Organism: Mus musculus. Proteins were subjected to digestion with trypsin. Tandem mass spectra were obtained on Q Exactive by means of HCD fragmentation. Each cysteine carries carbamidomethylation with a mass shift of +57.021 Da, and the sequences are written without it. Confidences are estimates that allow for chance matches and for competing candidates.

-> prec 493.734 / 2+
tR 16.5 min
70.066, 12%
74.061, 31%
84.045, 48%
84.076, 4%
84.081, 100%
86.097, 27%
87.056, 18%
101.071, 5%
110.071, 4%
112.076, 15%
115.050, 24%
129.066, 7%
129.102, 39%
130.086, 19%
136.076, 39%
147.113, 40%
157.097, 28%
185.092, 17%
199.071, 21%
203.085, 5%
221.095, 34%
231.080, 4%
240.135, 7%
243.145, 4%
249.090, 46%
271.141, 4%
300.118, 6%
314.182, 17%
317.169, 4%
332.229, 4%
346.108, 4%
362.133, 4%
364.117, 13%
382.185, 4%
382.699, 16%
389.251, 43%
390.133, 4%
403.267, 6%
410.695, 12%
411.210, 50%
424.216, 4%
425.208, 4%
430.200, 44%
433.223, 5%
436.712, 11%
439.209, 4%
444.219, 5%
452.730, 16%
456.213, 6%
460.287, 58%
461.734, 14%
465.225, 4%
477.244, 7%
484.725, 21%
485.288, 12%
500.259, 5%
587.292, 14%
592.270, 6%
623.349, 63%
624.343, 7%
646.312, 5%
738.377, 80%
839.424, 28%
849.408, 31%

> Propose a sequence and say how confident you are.
1) M(ox)TDYAK(gg)K (high, 99%)

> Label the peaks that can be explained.
74.06: imm. T
84.08: imm. K-17
129.10: y1-18
130.09: y1-17
136.08: imm. Y
147.11: y1
185.09: b2-64
221.10: a2
231.08: b2-18
249.09: b2
300.12: b3-64
314.18: int(AK(gg))
346.11: b3-18
364.12: b3
389.25: y2
411.21: y6-18^2+
460.29: y3
461.73: precursor-64^2+
477.24: int(YAK(gg))
484.73: precursor-18^2+
592.27: int(DYAK(gg))
623.35: y4
738.38: y5
839.42: y6

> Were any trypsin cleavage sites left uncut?
Missed sites: 0.

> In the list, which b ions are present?
b2 and b3.

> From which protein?
26S proteasome non-ATPase regulatory subunit 8 (Psmd8, Q9CX56), residues 302 to 308.

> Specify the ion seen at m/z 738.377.
m/z: 738.377 | Ion: y5 | Description: the last 5 residues (DYAKK), charge 1+